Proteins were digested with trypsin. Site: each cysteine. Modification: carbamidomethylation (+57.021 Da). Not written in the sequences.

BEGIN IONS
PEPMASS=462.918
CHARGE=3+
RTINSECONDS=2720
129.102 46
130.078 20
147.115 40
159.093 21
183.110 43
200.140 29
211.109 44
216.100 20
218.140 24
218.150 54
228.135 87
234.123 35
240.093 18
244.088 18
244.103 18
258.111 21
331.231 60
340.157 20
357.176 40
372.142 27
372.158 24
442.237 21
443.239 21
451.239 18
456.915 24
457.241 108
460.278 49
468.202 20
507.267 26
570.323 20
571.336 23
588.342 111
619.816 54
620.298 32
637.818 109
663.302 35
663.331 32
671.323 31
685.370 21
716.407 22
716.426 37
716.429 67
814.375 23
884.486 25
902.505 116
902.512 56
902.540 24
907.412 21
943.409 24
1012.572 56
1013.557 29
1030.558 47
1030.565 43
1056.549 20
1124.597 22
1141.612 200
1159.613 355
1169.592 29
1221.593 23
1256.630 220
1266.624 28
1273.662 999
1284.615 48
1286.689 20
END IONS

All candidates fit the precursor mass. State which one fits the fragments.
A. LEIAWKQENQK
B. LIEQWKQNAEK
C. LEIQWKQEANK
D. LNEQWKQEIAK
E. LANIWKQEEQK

Best fit: D
The b and y ion matches total 2 for A, 2 for B, 2 for C, 14 for D and 2 for E.

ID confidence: 99%
Assigned peaks:
147.115 y1
218.150 y2
331.231 y3
460.278 y4
588.342 y5
716.429 y6
902.512 y7
1030.565 y8
1159.613 y9
1273.662 y10
228.135 b2
357.176 b3
671.323 b5
1169.592 b9
129.102 y1-H2O
570.323 y5-H2O
884.486 y7-H2O
443.239 y7-NH3^2+
1012.572 y8-H2O
1013.557 y8-NH3
507.267 y8-NH3^2+
1141.612 y9-H2O
1256.630 y10-NH3
211.109 b2-NH3
340.157 b3-NH3
468.202 b4-NH3
200.140 a2
456.915 precursor-H2O^3+
457.241 precursor-NH3^3+
258.111 internal EQ
159.093 imm W